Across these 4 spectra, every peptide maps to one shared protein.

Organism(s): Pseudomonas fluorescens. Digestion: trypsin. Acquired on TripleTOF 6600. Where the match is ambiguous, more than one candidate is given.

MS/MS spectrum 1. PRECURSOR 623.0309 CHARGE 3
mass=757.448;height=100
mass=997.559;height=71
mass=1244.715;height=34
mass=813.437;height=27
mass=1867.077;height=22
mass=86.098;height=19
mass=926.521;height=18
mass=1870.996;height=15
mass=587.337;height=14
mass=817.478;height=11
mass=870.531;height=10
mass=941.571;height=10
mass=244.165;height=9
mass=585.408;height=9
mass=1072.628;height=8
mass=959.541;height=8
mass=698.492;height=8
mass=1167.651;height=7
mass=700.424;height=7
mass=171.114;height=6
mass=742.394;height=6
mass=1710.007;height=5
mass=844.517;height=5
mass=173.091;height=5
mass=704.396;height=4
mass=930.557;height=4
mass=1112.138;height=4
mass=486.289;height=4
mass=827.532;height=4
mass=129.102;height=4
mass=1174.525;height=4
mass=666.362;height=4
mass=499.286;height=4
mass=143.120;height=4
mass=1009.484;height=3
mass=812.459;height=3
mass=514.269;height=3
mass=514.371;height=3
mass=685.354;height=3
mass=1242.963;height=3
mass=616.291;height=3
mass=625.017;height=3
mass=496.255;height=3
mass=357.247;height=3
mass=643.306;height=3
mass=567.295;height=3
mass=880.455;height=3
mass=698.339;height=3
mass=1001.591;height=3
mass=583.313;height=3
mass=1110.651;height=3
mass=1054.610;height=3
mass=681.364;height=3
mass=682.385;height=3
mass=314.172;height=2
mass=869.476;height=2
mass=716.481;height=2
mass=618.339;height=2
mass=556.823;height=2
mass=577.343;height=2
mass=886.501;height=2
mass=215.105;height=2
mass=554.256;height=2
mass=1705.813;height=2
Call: KLLEEEALALGLTELPK
Chance of being right: 0.99
Labelled peaks: y2 = 244.165; y3 = 357.247; y4 = 486.289; y5 = 587.337; y6 = 700.424; y7 = 757.448; y8 = 870.531; y9 = 941.571; b6 = 742.394; b7 = 813.437; b8 = 926.521; b9 = 997.559; b9^2 = 499.286; b10 = 1110.651; b11 = 1167.651; b15^2 = 812.459; y1-18 = 129.102; b13-18^2 = 682.385; precursor = 1867.077; int(LG-28) = 143.120; int(LG) = 171.114; int(EAL) = 314.172; imm L/I = 86.098

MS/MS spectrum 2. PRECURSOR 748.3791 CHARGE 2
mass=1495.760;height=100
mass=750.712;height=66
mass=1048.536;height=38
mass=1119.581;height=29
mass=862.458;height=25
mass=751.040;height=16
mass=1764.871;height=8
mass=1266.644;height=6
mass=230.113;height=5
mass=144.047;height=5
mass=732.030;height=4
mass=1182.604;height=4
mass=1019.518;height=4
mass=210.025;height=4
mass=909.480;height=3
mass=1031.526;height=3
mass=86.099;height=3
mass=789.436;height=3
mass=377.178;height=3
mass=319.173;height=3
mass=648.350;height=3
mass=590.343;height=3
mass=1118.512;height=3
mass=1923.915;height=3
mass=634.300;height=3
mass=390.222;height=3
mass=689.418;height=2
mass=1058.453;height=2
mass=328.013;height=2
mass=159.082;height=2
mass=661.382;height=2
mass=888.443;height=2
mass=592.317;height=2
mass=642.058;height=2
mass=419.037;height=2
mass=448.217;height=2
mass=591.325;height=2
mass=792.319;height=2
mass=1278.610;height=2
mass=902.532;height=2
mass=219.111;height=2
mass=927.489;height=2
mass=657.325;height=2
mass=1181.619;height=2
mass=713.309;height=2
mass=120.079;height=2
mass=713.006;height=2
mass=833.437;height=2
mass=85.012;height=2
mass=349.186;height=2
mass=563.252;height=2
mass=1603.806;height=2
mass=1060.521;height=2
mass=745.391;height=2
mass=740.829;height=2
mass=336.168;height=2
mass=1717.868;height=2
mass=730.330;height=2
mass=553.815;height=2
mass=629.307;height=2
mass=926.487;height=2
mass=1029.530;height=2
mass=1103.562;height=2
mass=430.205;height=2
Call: SAAFAWNSATVATAK
Chance of being right: 0.99
Labelled peaks: y6 = 590.343; y7 = 661.382; y9 = 862.458; y10 = 1048.536; y11 = 1119.581; y12 = 1266.644; b3 = 230.113; b4 = 377.178; b5 = 448.217; b6 = 634.300; b13 = 1278.610; y10-17 = 1031.526; b5-18 = 430.205; b7-18 = 730.330; a4 = 349.186; imm F = 120.079

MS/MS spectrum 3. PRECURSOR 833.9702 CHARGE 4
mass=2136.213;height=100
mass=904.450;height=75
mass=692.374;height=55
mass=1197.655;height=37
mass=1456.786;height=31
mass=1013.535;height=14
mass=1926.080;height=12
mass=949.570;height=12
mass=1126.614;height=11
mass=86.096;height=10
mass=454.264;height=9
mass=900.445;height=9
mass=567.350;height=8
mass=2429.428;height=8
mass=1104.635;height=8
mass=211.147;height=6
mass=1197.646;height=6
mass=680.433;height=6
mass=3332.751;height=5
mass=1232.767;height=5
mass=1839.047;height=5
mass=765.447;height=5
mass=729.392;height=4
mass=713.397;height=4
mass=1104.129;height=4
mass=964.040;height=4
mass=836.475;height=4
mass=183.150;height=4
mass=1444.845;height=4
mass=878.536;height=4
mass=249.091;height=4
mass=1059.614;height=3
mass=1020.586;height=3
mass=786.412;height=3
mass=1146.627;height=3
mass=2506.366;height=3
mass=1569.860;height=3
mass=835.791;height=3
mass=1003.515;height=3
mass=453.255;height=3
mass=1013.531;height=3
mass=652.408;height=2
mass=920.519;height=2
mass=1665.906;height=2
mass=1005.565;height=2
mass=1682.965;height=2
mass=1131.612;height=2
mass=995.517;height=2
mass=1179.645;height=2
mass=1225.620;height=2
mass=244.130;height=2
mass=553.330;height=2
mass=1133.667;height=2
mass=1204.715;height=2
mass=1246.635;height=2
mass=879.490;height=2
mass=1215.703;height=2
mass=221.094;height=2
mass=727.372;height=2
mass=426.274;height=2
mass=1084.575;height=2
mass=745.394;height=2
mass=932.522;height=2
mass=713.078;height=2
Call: M[Oxidation]TPSKPLELLAPLSGVLLPLDKVPDPVFSSR
Chance of being right: 0.99
Labelled peaks: y6 = 692.374; y8 = 904.450; y9 = 1003.515; y10 = 1131.612; y11 = 1246.635; y13 = 1456.786; y14 = 1569.860; y15 = 1682.965; y17 = 1839.047; y18 = 1926.080; y20 = 2136.213; y21^2 = 1104.129; b2 = 249.091; b8 = 900.445; b9 = 1013.535; b10 = 1126.614; b11 = 1197.655; b23 = 2429.428; y15-17 = 1665.906; y20-18^2 = 1059.614; b9-18 = 995.517; b11-18 = 1179.645; a2 = 221.094; int(DK) = 244.130; int(SKPL) = 426.274; int(PLDK) = 454.264; int(PLSGVL) = 567.350; imm L/I = 86.096; y21^2+i = 1104.635

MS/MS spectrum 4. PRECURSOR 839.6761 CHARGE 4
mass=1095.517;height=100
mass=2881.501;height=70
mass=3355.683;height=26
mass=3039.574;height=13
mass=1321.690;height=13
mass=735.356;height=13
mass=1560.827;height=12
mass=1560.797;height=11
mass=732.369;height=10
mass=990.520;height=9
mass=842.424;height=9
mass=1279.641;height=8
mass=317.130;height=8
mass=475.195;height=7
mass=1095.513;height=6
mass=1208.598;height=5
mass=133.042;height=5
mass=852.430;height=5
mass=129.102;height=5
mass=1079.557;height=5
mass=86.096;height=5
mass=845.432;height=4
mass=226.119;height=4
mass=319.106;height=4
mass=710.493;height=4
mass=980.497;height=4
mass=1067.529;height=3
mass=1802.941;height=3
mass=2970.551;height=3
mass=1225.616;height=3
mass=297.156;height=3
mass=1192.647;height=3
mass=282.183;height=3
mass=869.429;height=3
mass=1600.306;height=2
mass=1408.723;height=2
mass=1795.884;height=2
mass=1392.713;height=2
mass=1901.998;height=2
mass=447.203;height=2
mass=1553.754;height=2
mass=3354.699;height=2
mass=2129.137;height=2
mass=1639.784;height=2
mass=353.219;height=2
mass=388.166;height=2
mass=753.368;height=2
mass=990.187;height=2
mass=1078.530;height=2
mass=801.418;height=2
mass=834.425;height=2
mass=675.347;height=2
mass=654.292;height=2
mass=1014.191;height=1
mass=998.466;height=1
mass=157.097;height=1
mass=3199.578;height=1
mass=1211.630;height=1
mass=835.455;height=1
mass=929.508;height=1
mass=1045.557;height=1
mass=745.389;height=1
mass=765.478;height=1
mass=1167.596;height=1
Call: GVC[Carbamidomethyl]ASPGSAFGHVVQVIEPALAIPEHGAGAATER
Chance of being right: 0.99
Labelled peaks: y7 = 675.347; y8 = 732.369; y9 = 869.429; y10 = 998.466; y11 = 1095.517; y12 = 1208.598; y13 = 1279.641; y14 = 1392.713; y16 = 1560.827; y17^2 = 845.432; y18 = 1802.941; y19 = 1901.998; y21 = 2129.137; y29 = 2881.501; y30^3 = 990.187; y31 = 3039.574; y32 = 3199.578; y32^2 = 1600.306; b2 = 157.097; b3 = 317.130; b4 = 388.166; b5 = 475.195; b16 = 1553.754; b18 = 1795.884; a2 = 129.102; a5 = 447.203; precursor = 3355.683; int(PAL) = 282.183; int(C[Carbamidomethyl]AS) = 319.106; int(PALA) = 353.219; imm L/I = 86.096; imm C(cam) = 133.042

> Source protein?
phosphoenolpyruvate--protein phosphotransferase (PS683_02435, A0A5E6MPE9).

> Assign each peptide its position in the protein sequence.
MTPSKPLELLAPLSGVLLPLDKVPDPVFSSR (1-31), GVCASPGSAFGHVVQVIEPALAIPEHGAGAATER (273-306), SAAFAWNSATVATAK (361-375), KLLEEEALALGLTELPK (666-682).

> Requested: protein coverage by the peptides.
They cover 12% of the protein, 97 of its 838 residues.